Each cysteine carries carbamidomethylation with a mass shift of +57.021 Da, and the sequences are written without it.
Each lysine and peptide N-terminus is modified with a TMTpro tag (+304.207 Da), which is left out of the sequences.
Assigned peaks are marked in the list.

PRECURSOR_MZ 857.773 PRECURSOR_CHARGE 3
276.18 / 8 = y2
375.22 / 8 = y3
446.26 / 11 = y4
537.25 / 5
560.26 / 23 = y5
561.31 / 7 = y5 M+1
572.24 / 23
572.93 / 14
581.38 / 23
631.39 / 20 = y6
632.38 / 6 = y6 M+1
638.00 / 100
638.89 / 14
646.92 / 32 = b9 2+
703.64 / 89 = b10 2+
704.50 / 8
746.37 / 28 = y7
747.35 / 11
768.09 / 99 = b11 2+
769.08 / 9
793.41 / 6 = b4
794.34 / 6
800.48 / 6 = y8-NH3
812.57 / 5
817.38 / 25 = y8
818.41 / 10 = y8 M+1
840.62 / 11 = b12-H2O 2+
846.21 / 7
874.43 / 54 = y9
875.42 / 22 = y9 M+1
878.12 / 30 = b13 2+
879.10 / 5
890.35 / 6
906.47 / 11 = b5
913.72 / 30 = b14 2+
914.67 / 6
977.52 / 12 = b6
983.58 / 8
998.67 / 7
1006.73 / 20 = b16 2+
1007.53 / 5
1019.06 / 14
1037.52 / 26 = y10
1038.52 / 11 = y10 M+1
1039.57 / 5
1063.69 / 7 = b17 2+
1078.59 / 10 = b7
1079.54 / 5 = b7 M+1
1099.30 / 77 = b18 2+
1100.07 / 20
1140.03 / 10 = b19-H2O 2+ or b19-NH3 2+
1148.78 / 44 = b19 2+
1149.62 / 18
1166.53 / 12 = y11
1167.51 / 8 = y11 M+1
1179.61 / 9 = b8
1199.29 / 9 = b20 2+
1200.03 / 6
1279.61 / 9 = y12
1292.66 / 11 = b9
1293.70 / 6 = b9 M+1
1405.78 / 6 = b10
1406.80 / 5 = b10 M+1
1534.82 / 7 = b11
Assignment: NQMDIATTLLEYGADANAVTR
P(correct): 99%
Modifications: only the fixed ones; Chemical formula: C103[13C]7H180N28[15N]2O38S; Theoretical neutral mass: 2570.2971 Da; Explained intensity: 72%; Backbone bonds with an ion: 17 of 20; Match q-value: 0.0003; From protein: Ankyrin-3 (ANK3, Q12955); Residues: 642-662

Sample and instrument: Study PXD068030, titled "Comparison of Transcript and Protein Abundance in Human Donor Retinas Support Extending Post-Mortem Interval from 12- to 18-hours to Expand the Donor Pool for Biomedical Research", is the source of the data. Biological source: Homo sapiens. Experimental condition: material: retina (macular punch inferior to fovea); mixed in multiplex: post-mortem interval 12 h and 18 h, 7 donors; fraction: high pH fraction 26% acetonitrile. Enzyme: trypsin. Tandem mass spectra were obtained on Orbitrap Eclipse by means of CID fragmentation. MS2 resolution: low (0.5 m/z tolerance).